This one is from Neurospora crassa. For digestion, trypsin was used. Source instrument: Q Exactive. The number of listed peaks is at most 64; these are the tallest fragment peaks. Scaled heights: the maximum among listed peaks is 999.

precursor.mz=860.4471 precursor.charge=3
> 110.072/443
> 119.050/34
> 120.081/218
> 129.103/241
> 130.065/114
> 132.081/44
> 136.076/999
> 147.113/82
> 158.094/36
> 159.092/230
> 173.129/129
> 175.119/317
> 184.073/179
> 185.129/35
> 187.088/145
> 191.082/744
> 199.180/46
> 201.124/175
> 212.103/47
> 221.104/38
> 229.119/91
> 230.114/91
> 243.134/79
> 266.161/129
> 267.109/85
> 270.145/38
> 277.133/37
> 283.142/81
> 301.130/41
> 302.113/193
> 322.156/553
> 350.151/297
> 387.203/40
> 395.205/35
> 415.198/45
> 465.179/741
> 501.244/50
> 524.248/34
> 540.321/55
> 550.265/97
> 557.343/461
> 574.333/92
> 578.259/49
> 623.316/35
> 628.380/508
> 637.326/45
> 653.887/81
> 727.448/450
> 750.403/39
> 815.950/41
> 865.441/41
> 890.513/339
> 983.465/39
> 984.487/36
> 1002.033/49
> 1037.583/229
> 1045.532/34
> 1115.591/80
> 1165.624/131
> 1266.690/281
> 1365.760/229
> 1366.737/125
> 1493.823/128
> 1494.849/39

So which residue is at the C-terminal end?
R, that is, arginine.

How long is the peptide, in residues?
Residue count: 21.

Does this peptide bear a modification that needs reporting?
Nope.

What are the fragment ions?
y1 = 175.119, y5 = 557.343, y6 = 628.380, y7 = 727.448, y8 = 890.513, y9 = 1037.583, y11 = 1266.690, y12 = 1365.760, y14²⁺ = 815.950, y19²⁺ = 1115.591, b2 = 350.151, b3 = 465.179, b4 = 578.259, y1-NH3 = 158.094, y5-NH3 = 540.321, a2 = 322.156, a4 = 550.265, VT-CO internal = 173.129, AL internal = 185.129, VT internal = 201.124, TQ-H2O internal = 212.103, DI internal = 229.119, TQ internal = 230.114, IE internal = 243.134, HK internal = 266.161, EH internal = 267.109, APT internal = 270.145, WD internal = 302.113, EHK internal = 395.205, WDI internal = 415.198, EEHK internal = 524.248, imm(H) = 110.072, imm(F) = 120.081, imm(Y) = 136.076, imm(W) = 159.092

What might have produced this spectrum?
YWDIIEEHKVTQFYVAPTALR 99%

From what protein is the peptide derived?
Acetyl-coenzyme A synthetase (acu-5, P16929), residues 358 to 378.